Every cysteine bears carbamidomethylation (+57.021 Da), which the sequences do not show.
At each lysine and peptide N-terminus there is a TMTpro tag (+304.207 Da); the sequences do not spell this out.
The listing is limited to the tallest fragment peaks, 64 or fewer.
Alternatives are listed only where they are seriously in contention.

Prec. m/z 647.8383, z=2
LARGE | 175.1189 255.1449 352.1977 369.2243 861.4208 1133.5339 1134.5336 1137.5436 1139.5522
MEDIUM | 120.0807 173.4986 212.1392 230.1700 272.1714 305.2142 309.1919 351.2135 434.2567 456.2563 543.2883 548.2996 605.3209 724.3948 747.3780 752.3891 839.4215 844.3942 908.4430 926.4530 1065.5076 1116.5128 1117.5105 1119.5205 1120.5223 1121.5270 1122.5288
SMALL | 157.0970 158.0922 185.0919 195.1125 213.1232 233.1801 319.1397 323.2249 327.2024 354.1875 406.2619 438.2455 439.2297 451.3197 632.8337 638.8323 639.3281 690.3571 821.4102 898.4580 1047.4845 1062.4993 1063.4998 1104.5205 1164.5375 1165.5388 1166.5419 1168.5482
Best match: ENGFSSPPR
P(correct): 99%
Modifications: only the fixed ones
Calculated monoisotopic mass: 1293.6638 Da
Mass error: -1.4 ppm
Explained intensity: 51%
Bond coverage: 8 of 8
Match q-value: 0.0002
Protein's organism: Rattus norvegicus
Precursor neutral mass: 1293.662 Da
Identified fragments:
mz,ion
175.1189,y1
272.1714,y2
369.2243,y3
456.2563,y4
543.2883,y5
690.3571,y6
747.3780,y7
861.4208,y8
434.2567,b1
548.2996,b2
605.3209,b3
752.3891,b4
839.4215,b5
926.4530,b6
158.0922,y1-NH3
255.1449,y2-NH3
351.2135,y3-H2O
352.1977,y3-NH3
438.2455,y4-H2O
439.2297,y4-NH3
844.3942,y8-NH3
821.4102,b5-H2O
908.4430,b6-H2O
406.2619,a1
724.3948,a4
898.4580,a6
638.8323,parent-H2O++
639.3281,parent-NH3++
157.0970,int. SP-CO
185.0919,int. SP
195.1125,int. PP
319.1397,int. NGF
120.0807,imm. F
305.2142,tag ion

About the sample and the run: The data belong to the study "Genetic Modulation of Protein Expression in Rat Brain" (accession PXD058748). Biological source: Rattus norvegicus. Recorded for this sample: material: whole brain. Proteins were subjected to digestion with trypsin. The peptide ions were fragmented by HCD; the mass spectrometer was Orbitrap Fusion.